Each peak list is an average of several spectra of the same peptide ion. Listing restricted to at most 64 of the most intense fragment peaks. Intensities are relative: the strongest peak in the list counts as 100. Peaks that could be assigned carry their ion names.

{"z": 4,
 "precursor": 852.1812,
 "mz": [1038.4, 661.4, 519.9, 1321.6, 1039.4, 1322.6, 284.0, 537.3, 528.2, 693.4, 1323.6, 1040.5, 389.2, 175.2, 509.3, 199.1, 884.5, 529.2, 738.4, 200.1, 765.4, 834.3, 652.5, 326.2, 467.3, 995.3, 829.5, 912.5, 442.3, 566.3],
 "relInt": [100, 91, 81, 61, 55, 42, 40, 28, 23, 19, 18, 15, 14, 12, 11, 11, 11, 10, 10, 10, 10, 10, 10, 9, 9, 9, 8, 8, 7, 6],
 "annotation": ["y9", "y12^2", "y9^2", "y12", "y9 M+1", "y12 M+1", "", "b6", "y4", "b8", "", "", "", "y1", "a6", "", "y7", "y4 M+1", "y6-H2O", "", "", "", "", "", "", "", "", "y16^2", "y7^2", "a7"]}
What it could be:
#1 LGGIPVGVIAVETQTM[Oxidation]M[Oxidation]Q[Deamidated]LIPADPGQLDSHER (0.50)
#2 LGGIPVGVIAVETQ[Deamidated]TM[Oxidation]M[Oxidation]QLIPADPGQLDSHER (0.35)
#3 LGGIPVGVIAVETQTM[Oxidation]M[Oxidation]QLIPADPGQ[Deamidated]LDSHER (0.05)
The doubt is over which residue is modified.

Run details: Organism of origin: Zea mays. Peptide fragmentation: HCD. Fragments were measured at unit resolution, so match them within 0.5 m/z.